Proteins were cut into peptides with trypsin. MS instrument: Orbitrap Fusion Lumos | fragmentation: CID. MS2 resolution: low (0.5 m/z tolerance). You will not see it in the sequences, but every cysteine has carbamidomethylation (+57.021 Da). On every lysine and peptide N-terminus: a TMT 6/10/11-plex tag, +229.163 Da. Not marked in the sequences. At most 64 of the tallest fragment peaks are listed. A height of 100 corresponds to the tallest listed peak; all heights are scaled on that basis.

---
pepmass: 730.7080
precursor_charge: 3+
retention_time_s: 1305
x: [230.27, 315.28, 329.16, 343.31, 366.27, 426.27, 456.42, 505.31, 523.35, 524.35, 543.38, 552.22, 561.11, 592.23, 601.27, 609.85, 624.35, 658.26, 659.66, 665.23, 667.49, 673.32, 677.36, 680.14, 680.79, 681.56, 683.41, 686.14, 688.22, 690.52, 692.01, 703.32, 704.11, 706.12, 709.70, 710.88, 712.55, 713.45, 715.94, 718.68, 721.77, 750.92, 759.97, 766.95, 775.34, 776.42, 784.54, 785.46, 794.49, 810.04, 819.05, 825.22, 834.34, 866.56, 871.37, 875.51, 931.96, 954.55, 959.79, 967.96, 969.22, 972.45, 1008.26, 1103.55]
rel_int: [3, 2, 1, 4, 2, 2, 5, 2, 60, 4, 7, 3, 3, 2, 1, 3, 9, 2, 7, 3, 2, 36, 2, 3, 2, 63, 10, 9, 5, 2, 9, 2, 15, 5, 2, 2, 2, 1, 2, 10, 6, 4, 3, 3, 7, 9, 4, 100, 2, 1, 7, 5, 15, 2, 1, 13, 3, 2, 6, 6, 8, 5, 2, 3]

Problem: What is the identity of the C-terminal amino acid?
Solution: R, that is, arginine.

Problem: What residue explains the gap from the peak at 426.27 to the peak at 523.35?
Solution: The two peaks differ by 97.08; this matches proline (P), residue mass 97.05.

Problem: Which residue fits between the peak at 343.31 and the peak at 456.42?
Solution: Peak-to-peak difference 113.11; matches leucine or isoleucine (L/I), residue mass 113.08.

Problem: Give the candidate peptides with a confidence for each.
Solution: IISPGSSTPSSTRS[+79.9663]PPPGR
How sure: 0.99
Runners-up: none

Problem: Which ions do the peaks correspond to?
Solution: 315.28 = a1 | 343.31 = b1 | 426.27 = y4 | 456.42 = b2 | 505.31 = y5-H2O | 523.35 = y5 | 524.35 = y5 M+1 | 543.38 = b3 | 609.85 = y11++ | 673.32 = b12++ or y6-NH3 | 704.11 = y13++ | 750.92 = b13++ | 784.54 = b6 | 785.46 = b14-H3PO4++ | 819.05 = y17-H3PO4++ | 834.34 = b14++ or b15-H3PO4++ | 875.51 = y18-H3PO4++ | 959.79 = b18-H3PO4++ | 972.45 = b8 | 1103.55 = y10-H2O

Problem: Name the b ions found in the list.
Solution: b1, b2, b3, b6, b8 and b13.

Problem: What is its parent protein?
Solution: Regulation of nuclear pre-mRNA domain-containing protein 2 (RPRD2, Q5VT52), residues 756 to 774.